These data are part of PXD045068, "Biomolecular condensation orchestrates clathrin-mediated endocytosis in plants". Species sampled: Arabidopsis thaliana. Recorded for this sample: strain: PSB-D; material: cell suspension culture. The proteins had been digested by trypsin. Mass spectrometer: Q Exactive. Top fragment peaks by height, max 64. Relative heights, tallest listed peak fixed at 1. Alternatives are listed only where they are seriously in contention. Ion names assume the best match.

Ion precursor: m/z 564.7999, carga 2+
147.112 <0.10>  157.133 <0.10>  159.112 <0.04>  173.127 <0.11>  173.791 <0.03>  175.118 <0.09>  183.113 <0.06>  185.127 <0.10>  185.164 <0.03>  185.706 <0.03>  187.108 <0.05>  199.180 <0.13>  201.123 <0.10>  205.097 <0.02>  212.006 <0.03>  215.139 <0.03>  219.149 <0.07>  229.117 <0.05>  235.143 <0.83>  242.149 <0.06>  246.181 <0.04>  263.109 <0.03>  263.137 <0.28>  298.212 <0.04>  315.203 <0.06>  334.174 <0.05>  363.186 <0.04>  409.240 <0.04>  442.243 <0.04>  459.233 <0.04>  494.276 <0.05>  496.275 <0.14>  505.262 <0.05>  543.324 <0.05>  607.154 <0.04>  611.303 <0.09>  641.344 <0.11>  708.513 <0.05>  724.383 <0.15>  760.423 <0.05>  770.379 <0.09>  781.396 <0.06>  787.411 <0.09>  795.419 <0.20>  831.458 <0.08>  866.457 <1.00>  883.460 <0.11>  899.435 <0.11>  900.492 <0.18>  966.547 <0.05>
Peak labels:
147.112  y(1)
246.181  y(2)
409.240  y(3)
496.275  y(4)
611.303  y(5)
724.383  y(6)
795.419  y(7)
866.457  y(8)
263.137  b(2)
334.174  b(3)
235.143  a(2)
157.133  internal-AL-CO
185.127  internal-AL
201.123  internal-LD-CO
229.117  internal-LD
242.149  internal-VAA
Plausible peptides:
1. YVAALDSYVK	0.99
Mods: none | Molecular formula: C53H81N11O16 | Mass error: -0.9 ppm | Share of listed intensity explained: 61% | Observed mass: 1127.585 Da